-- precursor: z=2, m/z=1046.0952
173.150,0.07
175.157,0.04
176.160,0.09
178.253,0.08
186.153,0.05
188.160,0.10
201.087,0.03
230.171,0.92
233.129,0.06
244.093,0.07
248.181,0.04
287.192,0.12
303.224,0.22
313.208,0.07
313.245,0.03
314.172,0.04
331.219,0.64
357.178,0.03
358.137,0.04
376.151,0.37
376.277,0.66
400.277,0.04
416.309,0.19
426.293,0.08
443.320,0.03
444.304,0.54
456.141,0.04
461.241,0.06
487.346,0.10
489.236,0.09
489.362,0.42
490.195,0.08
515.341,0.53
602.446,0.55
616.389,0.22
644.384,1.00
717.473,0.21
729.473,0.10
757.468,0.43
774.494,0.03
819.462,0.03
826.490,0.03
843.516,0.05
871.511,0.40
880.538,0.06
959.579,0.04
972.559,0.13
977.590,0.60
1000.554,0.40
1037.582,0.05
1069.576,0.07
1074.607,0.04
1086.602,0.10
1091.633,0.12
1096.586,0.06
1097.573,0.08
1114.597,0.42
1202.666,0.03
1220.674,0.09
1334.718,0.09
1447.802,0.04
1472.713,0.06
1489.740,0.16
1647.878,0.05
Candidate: [+229.1629]-TIAELNENPYDILK[+229.1629] (0.99)
Modifications: a TMT 6/10/11-plex tag on the N-terminus and a TMT 6/10/11-plex tag on K14; Molecular formula: C89[13C]8H157N19[15N]2O29; Mass error: +4.5 ppm; Explained intensity: 91%; Bond coverage: 13 of 13; Protein match: Aconitate hydratase domain protein (Dhaf_1133, B8FZW9); Stretches of unproven order: none
Fragment annotation:
173.150,0.07 none
175.157,0.04 none
176.160,0.09 none
178.253,0.08 none
186.153,0.05 none
188.160,0.10 none
201.087,0.03 internal AE
230.171,0.92 whole tag
233.129,0.06 none
244.093,0.07 internal NE
248.181,0.04 none
287.192,0.12 none
303.224,0.22 a1
313.208,0.07 none
313.245,0.03 none
314.172,0.04 internal IAE
331.219,0.64 b1
357.178,0.03 internal ELN
358.137,0.04 internal NEN
376.151,0.37 internal PYD
376.277,0.66 y1
400.277,0.04 none
416.309,0.19 a2
426.293,0.08 b2-H2O
443.320,0.03 none
444.304,0.54 b2
456.141,0.04 none
461.241,0.06 none
487.346,0.10 a3
489.236,0.09 internal PYDI
489.362,0.42 y2
490.195,0.08 internal NPYD
515.341,0.53 b3
602.446,0.55 y3
616.389,0.22 a4
644.384,1.00 b4
717.473,0.21 y4
729.473,0.10 a5
757.468,0.43 b5
774.494,0.03 none
819.462,0.03 none
826.490,0.03 none
843.516,0.05 a6
871.511,0.40 b6
880.538,0.06 y5
959.579,0.04 y6-H2O
972.559,0.13 a7
977.590,0.60 y6
1000.554,0.40 b7
1037.582,0.05 precursor-NH3^2
1069.576,0.07 none
1074.607,0.04 y7-NH3
1086.602,0.10 a8
1091.633,0.12 y7
1096.586,0.06 b8-H2O
1097.573,0.08 b8-NH3
1114.597,0.42 b8
1202.666,0.03 y8-H2O
1220.674,0.09 y8
1334.718,0.09 y9
1447.802,0.04 y10
1472.713,0.06 b11-NH3
1489.740,0.16 b11
1647.878,0.05 y12

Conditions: Taxonomy: Desulfitobacterium hafniense DCB-2. The sample: strain: DCB-2; material: cells; extract: OFF-Gel peptide fraction; fraction: 01. Cleavage enzyme: trypsin. MS instrument: Orbitrap Fusion Lumos | fragmentation: HCD.